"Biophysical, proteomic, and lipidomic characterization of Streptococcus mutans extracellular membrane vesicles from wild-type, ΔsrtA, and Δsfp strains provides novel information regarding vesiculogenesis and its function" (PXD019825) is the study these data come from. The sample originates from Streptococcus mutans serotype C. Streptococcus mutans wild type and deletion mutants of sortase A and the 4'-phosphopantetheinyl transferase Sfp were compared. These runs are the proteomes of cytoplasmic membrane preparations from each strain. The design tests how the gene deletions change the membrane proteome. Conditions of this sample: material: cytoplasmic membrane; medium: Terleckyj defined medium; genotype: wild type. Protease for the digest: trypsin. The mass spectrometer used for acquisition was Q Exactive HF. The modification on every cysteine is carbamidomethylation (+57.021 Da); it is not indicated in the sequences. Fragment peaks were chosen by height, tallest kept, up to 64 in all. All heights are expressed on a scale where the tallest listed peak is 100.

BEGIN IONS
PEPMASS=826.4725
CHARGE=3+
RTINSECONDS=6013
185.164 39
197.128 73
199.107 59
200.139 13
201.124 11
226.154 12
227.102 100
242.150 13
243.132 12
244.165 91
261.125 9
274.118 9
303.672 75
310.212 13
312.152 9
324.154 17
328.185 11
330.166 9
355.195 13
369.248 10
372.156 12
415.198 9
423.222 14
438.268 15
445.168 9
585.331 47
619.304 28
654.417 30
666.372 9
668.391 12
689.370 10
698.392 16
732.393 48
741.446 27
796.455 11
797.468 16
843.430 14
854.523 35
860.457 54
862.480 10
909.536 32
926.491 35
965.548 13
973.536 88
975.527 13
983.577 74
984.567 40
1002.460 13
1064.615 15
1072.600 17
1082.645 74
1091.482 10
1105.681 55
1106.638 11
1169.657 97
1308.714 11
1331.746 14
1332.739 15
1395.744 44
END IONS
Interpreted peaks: {"244.165": "y2+", "619.304": "y5+", "732.393": "y6+", "860.457": "y7+", "973.536": "y8+", "1072.600": "y9+", "1169.657": "y10+", "585.331": "y10++", "1395.744": "y12+", "698.392": "y12++", "200.139": "b2+", "654.417": "b6+", "741.446": "b7+", "854.523": "b8+", "983.577": "b9+", "1082.645": "b10+", "226.154": "y2-H2O+", "355.195": "y3-H2O+", "668.391": "y6-CH4SO+", "796.455": "y7-CH4SO+", "843.430": "y7-NH3+", "909.536": "y8-CH4SO+", "1331.746": "y12-CH4SO+", "689.370": "y12-H2O++", "965.548": "b9-H2O+", "1064.615": "b10-H2O+", "197.128": "int. VP", "199.107": "int. PE-CO", "201.124": "int. SI", "227.102": "int. PE", "242.150": "int. IQ", "243.132": "int. LE", "261.125": "int. LM[Oxidation]", "310.212": "int. PVI", "312.152": "int. LES-H2O", "324.154": "int. PEP", "330.166": "int. LES", "423.222": "int. VPEP", "438.268": "int. PVIQ", "1332.739": "y12-CH4SO+ isotope"}
Proposed sequence: AKVILESIEVPEPVIQLM[Oxidation]VEPK
How sure: 0.99
PTMs: oxidation on M18; Explained intensity: 77%; Protein match: Elongation factor G (fusA, Q8DVV4); Protein positions: 393-414; Organism: Streptococcus mutans